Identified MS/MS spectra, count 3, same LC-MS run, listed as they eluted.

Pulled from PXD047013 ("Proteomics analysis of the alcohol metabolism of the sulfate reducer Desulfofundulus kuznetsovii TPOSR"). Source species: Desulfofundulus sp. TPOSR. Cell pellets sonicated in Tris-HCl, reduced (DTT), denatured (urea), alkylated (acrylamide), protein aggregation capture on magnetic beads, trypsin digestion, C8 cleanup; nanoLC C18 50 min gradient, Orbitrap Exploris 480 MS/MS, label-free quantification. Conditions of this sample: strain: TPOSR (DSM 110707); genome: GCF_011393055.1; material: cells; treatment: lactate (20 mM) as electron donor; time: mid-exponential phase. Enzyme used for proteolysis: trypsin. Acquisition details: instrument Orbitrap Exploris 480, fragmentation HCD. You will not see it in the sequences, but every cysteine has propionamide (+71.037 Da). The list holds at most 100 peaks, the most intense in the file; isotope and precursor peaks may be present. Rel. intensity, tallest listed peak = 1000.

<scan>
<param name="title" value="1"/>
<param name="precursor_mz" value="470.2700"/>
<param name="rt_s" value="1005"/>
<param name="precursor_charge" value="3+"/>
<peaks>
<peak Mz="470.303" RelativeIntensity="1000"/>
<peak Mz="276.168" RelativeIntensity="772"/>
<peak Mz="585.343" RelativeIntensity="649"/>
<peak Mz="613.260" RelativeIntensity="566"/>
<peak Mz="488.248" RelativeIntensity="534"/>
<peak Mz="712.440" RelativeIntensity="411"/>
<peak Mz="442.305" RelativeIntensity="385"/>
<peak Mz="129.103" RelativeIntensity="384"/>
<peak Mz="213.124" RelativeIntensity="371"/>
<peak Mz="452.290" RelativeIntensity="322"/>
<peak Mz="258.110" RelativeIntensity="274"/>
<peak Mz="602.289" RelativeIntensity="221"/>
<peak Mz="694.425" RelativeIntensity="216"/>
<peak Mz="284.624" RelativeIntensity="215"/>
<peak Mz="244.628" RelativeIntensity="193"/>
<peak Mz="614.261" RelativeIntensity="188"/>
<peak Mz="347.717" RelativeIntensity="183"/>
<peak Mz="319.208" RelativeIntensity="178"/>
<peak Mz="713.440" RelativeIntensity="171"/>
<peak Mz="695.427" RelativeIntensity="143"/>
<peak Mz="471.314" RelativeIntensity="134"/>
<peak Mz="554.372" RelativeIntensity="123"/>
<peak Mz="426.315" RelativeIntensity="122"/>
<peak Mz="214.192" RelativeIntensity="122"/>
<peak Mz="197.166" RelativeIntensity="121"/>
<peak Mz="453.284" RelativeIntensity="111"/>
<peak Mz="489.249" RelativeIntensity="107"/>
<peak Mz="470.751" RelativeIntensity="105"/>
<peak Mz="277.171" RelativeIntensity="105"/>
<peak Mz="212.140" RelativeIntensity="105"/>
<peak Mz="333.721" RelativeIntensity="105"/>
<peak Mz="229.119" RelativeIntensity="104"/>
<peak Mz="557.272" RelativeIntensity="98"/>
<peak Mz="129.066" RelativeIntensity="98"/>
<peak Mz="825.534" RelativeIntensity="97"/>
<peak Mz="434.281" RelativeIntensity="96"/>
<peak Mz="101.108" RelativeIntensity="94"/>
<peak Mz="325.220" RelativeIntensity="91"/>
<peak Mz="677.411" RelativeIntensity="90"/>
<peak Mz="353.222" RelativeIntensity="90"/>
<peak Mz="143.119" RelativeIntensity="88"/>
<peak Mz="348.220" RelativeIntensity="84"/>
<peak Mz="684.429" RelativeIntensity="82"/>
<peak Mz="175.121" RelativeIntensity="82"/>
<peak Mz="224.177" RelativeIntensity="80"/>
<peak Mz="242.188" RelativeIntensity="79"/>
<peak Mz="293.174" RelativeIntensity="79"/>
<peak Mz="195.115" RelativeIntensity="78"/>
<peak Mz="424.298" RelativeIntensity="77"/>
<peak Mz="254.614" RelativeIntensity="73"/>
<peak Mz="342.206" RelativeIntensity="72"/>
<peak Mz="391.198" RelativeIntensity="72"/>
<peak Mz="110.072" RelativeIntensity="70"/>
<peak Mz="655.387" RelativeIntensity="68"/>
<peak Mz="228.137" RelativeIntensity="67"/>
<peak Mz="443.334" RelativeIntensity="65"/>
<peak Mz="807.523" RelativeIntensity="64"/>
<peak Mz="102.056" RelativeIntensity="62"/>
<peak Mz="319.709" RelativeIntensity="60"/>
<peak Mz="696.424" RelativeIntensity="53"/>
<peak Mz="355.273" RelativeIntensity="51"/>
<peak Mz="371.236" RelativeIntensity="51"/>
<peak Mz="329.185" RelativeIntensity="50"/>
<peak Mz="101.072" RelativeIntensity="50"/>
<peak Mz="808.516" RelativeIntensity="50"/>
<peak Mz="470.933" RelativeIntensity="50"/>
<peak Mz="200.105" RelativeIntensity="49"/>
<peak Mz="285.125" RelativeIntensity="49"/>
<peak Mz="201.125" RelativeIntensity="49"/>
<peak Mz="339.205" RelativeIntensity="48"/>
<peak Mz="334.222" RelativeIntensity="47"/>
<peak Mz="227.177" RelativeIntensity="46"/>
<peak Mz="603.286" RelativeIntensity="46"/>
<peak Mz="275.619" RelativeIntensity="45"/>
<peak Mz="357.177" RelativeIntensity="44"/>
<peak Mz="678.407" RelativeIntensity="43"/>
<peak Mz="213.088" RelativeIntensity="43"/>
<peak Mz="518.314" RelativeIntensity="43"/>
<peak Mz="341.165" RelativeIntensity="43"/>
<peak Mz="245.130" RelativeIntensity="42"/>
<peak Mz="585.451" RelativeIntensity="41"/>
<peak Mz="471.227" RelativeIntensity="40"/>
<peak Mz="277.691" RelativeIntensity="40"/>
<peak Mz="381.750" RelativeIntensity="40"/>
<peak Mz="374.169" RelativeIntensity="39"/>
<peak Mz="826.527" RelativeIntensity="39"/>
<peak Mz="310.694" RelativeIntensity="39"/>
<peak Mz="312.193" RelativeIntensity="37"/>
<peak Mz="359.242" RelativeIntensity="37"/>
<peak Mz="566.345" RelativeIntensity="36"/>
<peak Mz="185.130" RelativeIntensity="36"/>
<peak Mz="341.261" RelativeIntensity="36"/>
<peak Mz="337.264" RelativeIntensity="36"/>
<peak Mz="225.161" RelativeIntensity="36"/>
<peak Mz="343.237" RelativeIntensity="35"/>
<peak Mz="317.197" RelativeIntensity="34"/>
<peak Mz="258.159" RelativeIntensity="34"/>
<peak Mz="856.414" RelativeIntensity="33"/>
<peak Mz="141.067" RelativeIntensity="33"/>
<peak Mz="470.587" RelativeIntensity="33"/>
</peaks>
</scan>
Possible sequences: {"KILAQT[-18.0106]GINPDTR": "90%"}
Mods: dehydration on T6
Bond coverage: 11 of 12
Peak annotations:
175.121	y1
276.168	y2
391.198	y3
488.248	y4
244.628	y4^2+
602.289	y5
242.188	b2
355.273	b3
426.315	b4
554.372	b5
277.691	b5^2+
319.208	b6^2+
694.425	b7
347.717	b7^2+
807.523	b8
258.159	y2-H2O
374.169	y3-NH3
224.177	b2-H2O
225.161	b2-NH3
337.264	b3-H2O
310.694	b6-NH3^2+
677.411	b7-NH3
339.205	b7-NH3^2+
101.108	a1
214.192	a2
101.072	imm Q
245.130	y4^2+ 13C
277.171	y2 13C
319.709	b6^2+ 13C
348.220	b7^2+ 13C
489.249	y4 13C
695.427	b7 13C
696.424	b7 13C2

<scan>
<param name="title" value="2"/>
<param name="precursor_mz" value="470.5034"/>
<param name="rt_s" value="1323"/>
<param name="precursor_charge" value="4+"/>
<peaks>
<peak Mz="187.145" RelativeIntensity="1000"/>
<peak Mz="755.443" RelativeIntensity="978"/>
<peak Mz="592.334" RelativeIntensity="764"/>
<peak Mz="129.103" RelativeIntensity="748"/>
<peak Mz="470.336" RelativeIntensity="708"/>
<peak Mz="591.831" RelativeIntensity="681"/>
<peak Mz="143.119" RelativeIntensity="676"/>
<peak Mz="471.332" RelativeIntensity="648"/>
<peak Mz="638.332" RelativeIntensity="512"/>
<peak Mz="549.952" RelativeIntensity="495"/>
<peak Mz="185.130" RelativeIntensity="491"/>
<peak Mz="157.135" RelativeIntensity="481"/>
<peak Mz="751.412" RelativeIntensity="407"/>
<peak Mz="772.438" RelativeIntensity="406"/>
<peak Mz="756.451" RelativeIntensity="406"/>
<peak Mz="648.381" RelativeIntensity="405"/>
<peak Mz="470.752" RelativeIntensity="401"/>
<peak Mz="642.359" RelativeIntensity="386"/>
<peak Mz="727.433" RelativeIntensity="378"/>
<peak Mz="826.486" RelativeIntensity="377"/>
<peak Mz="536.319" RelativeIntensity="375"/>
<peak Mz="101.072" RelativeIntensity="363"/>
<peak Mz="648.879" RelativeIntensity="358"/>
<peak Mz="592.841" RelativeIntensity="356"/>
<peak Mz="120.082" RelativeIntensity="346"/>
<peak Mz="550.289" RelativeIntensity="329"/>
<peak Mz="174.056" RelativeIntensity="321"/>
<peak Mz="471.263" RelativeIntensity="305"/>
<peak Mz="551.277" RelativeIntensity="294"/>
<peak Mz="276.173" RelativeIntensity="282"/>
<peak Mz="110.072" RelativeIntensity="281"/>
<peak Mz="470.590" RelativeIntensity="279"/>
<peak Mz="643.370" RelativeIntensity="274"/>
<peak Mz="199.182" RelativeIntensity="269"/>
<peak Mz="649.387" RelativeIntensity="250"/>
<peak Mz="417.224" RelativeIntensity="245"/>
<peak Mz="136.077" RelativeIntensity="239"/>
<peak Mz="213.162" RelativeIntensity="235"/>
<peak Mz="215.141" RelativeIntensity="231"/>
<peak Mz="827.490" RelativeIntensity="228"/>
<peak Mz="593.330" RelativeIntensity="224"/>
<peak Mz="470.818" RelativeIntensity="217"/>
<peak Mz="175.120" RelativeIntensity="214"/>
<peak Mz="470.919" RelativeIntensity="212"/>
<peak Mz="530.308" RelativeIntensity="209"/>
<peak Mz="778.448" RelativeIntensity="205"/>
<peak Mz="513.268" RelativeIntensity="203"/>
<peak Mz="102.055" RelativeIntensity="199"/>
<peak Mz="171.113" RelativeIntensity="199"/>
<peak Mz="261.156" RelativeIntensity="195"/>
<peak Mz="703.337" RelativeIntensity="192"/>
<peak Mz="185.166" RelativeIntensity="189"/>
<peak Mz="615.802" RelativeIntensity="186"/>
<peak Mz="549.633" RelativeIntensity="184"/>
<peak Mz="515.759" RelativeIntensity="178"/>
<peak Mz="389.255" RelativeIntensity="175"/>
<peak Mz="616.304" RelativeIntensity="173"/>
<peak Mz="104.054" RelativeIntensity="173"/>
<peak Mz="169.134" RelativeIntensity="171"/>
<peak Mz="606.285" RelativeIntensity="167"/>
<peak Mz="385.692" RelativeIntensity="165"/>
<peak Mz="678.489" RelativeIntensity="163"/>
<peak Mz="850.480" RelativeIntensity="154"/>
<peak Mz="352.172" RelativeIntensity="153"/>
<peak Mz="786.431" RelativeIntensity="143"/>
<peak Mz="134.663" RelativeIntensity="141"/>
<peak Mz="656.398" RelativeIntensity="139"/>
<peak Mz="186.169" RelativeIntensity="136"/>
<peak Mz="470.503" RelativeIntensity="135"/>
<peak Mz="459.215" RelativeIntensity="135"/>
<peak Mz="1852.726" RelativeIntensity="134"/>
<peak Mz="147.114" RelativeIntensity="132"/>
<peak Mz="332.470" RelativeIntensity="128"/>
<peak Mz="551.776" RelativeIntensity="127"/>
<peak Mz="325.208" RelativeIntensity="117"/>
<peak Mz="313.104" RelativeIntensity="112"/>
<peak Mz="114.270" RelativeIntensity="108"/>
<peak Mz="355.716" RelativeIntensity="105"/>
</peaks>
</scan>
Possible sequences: {"TLQHNHEGLAELFKNK": "99%"}
Mods: none
Bond coverage: 10 of 15
Peak annotations:
147.114	y1
261.156	y2
389.255	y3
536.319	y4
325.208	y5^2+
778.448	y6
593.330	y15^3+
215.141	b2
459.215	b8^2+
515.759	b9^2+
551.277	b10^2+
615.802	b11^2+
129.103	y1-H2O
187.145	a2
470.503	precursor^4+
101.072	imm Q
102.055	imm E
110.072	imm H
120.082	imm F
551.776	b10^2+ 13C
616.304	b11^2+ 13C

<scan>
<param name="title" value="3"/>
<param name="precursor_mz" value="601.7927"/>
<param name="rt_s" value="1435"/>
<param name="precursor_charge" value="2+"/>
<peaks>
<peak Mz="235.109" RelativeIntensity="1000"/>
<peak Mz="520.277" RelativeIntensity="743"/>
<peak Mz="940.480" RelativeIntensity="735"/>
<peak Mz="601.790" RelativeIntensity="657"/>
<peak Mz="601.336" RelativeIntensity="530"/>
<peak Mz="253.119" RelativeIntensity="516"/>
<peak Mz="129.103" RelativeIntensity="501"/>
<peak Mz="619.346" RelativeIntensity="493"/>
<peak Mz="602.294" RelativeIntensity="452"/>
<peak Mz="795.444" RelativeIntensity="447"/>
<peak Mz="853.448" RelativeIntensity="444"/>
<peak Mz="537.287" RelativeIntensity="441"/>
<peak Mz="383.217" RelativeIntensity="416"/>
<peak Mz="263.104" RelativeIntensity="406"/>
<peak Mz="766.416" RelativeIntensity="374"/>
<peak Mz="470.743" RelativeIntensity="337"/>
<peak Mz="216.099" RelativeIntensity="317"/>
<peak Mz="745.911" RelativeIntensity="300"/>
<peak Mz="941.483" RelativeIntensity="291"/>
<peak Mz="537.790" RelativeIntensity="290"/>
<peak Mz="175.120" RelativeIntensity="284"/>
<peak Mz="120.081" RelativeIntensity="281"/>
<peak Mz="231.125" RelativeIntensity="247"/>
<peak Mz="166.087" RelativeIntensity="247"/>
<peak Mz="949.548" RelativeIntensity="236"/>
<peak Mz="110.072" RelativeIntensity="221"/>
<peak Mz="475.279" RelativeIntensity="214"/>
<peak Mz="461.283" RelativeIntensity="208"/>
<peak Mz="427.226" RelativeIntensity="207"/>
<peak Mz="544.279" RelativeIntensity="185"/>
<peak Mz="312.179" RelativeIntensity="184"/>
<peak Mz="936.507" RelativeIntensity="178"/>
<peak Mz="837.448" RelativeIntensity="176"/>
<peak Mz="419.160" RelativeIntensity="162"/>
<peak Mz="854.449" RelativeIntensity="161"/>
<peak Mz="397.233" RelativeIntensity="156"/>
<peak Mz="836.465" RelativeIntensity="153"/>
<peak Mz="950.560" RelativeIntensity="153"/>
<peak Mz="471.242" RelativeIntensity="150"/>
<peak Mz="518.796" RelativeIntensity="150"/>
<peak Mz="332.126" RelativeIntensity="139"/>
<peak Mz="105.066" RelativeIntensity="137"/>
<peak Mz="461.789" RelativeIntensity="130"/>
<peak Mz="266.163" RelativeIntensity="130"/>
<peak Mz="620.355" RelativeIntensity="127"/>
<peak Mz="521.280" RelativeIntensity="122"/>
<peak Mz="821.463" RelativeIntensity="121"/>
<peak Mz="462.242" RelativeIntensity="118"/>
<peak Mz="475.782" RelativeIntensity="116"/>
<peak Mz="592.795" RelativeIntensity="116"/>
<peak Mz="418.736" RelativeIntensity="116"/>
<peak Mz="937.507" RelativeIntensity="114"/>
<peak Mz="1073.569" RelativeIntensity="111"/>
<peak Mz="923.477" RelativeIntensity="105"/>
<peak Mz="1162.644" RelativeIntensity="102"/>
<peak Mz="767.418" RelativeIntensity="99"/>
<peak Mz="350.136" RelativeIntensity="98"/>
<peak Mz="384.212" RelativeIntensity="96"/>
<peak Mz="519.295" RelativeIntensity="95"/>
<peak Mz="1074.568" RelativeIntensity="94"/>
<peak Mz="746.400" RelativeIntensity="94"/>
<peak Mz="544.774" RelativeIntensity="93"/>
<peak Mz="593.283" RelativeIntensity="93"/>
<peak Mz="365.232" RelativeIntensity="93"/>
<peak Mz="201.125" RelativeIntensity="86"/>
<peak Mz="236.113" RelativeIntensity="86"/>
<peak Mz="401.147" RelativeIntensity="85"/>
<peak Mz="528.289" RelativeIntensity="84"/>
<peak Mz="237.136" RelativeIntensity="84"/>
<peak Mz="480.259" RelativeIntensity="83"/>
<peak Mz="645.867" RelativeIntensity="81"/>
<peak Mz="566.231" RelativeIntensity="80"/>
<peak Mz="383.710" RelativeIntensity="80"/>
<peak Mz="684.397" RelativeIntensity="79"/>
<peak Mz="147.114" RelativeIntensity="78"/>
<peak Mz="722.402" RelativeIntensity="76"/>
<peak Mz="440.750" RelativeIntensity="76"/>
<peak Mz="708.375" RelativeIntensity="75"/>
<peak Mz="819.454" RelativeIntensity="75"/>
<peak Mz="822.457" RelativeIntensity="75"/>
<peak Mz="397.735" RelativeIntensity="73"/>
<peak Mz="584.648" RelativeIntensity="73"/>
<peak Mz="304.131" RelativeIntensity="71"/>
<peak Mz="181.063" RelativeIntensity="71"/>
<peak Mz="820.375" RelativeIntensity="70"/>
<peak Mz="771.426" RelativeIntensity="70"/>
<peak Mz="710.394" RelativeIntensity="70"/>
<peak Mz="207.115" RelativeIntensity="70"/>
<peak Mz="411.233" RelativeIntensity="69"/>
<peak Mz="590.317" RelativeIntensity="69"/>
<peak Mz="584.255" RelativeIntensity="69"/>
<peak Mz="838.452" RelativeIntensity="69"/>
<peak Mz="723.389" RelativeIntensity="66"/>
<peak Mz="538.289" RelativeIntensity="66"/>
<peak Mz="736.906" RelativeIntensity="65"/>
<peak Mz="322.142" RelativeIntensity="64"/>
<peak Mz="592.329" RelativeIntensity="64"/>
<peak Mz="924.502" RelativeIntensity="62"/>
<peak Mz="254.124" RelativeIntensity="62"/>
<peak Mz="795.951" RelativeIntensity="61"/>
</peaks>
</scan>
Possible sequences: {"DFSSFVHAHR": "99%"}
Mods: none
Bond coverage: 9 of 9
Peak annotations:
175.120	y1
312.179	y2
383.217	y3
520.277	y4
619.346	y5
766.416	y6
383.710	y6^2+
853.448	y7
427.226	y7^2+
940.480	y8
470.743	y8^2+
544.279	y9^2+
263.104	b2
350.136	b3
820.375	b7
332.126	b3-H2O
419.160	b4-H2O
566.231	b5-H2O
235.109	a2
322.142	a3
593.283	precursor-NH3^2+
601.790	precursor^2+
237.136	internal-VH
110.072	imm H
120.081	imm F
236.113	a2 13C
471.242	y8^2+ 13C
521.280	y4 13C
602.294	precursor^2+ 13C
620.355	y5 13C
767.418	y6 13C
854.449	y7 13C
941.483	y8 13C